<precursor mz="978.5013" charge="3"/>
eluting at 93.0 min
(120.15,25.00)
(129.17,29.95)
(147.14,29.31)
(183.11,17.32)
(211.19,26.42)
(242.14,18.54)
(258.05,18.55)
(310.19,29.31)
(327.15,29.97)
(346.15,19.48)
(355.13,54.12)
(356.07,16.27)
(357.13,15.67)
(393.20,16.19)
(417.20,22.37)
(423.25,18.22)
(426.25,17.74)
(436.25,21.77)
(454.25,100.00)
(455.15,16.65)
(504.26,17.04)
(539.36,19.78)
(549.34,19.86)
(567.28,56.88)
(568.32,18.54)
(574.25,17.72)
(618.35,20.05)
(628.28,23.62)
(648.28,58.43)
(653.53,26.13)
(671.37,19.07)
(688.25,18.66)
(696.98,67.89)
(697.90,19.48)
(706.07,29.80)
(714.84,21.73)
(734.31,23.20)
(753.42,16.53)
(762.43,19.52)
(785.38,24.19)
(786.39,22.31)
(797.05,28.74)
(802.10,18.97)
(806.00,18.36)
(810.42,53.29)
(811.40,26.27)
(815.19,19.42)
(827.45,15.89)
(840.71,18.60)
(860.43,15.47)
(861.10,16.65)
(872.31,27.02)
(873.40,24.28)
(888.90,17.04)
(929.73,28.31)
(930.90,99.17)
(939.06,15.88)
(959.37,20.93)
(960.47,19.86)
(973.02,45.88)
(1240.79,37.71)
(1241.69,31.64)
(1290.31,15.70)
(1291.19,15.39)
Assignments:
- 147.14: y1 +K
- 346.15: y3 +AQ
- 417.20: y4 +A
- 504.26: y5 +S
- 648.28: y7 +GS
- 785.38: y8 +H
- 393.20: y8 2+
- 872.31: y9 +S
- 959.37: y10 +S
- 696.98: y15 2+
- 753.42: y16 2+ +L
- 797.05: y17 2+ +S
- 1240.79: y25 2+
- 1290.31: y26 2+ +V
- 930.90: y28 3+ +PL
- 242.14: b3 +GSP
- 355.13: b4 +L
- 454.25: b5 +V
- 567.28: b6 +L
- 810.42: b8 +KD
- 671.37: b13 2+
- 714.84: b14 2+ +S
- 815.19: b16 2+ +LS
- 258.05: y2-NH3
- 436.25: b5-H2O
- 549.34: b6-H2O
- 762.43: b15-H2O 2+
- 806.00: b16-H2O 2+
- 327.15: a4
- 426.25: a5
- 539.36: a6
- 574.25: y6-NH3 or y12 2+
- 120.15: imm F
- 356.07: b4 isotope
- 455.15: b5 isotope
- 568.32: b6 isotope
- 811.40: b8 isotope
Top candidate: GSPLVLKDPSLFSSLSASSTSSHGSSAAQK
Assignment confidence: 0.99
Mods: none
Error: +1.5 ppm
Explained intensity: 65%
Bond coverage: 18 of 29
Measured neutral mass: 2932.482 Da
Stretches of unproven order: G1-S2, K7-D8, P9-S13, A17-T20, G24-S25, A28-Q29

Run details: Protein digestion was performed with trypsin. Fragmentation used: HCD. The fragment scans are low resolution (about ±0.5 m/z).